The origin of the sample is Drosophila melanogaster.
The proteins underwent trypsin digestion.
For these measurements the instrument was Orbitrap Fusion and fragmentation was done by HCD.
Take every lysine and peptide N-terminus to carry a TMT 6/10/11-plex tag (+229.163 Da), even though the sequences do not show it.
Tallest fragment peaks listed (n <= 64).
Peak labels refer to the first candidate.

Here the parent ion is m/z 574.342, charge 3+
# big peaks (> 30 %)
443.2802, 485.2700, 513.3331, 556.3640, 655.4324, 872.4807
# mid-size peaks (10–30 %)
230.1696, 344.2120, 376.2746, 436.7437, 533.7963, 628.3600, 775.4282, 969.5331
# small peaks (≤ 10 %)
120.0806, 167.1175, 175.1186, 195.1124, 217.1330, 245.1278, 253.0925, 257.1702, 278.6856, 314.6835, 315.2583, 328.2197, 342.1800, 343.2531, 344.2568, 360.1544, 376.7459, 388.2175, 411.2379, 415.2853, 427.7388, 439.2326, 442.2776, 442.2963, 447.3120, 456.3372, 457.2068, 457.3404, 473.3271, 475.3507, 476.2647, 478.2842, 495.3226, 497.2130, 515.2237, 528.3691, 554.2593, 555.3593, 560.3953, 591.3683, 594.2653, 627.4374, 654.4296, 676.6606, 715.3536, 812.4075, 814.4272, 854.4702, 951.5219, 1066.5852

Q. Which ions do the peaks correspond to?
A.
376.2746,y1 +K
513.3331,y2 +H
257.1702,y2++
628.3600,y3 +D
314.6835,y3++
775.4282,y4 +F
388.2175,y4++
872.4807,y5 +P
436.7437,y5++
969.5331,y6 +P
485.2700,y6++
1066.5852,y7 +P
533.7963,y7++
344.2120,b1 +N
443.2802,b2 +V
556.3640,b3 +L
655.4324,b4 +V
495.3226,y2-H2O
854.4702,y5-H2O
427.7388,y5-H2O++
951.5219,y6-H2O
476.2647,y6-H2O++
415.2853,a2
528.3691,a3
627.4374,a4
167.1175,internal-PP-CO
195.1124,internal-PP
217.1330,internal-PF-CO
245.1278,internal-PF
253.0925,internal-DH
342.1800,internal-PPF
360.1544,internal-PFD
439.2326,internal-PPPF
457.2068,internal-PPFD
497.2130,internal-PFDH
554.2593,internal-PPPFD
594.2653,internal-PPFDH
120.0806,imm F
230.1696,intact tag

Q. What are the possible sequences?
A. NVLVPPPFDHK (confident, 99%)

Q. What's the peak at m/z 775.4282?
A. What appears at m/z 775.4282 is y4, namely the last 4 residues (FDHK), charge 1+.

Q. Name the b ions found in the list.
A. b1, b2, b3 and b4.